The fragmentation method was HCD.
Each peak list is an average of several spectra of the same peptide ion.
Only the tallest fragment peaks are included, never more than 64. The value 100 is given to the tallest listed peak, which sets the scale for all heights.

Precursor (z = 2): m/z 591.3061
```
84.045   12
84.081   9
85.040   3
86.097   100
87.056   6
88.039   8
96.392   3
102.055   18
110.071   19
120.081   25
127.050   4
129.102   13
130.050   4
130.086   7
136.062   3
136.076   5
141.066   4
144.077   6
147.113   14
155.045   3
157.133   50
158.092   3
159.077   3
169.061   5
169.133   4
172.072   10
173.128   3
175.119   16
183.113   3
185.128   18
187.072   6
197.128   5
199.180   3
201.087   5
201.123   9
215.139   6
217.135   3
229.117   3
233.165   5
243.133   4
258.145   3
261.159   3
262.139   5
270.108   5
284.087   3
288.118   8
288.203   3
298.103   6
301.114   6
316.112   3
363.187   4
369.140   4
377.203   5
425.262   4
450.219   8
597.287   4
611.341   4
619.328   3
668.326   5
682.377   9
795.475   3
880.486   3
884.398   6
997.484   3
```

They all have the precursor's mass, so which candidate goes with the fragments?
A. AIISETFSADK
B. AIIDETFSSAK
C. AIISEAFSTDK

Answer: C
Counting the matched b and y ions gives 6 for A, 4 for B and 9 for C.

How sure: secure, 99%
Assignments: 86.097 -> imm(L/I); 157.133 -> a(2); 120.081 -> imm(F); 102.055 -> imm(E); 185.128 -> b(2); 147.113 -> y(1); 129.102 -> y(1)-H2O; 84.045 -> imm(E-H2O); 84.081 -> imm(K-NH3); 201.123 -> internal IS; 450.219 -> y(4); 288.118 -> internal SEA; 88.039 -> imm(D); 130.086 -> y(1)-NH3; 884.398 -> y(8); 262.139 -> y(2); 201.087 -> internal EA; 668.326 -> y(6); 270.108 -> internal SEA-H2O; 597.287 -> y(5); 363.187 -> y(3); 997.484 -> y(9); 183.113 -> internal IS-H2O; 173.128 -> internal IS-CO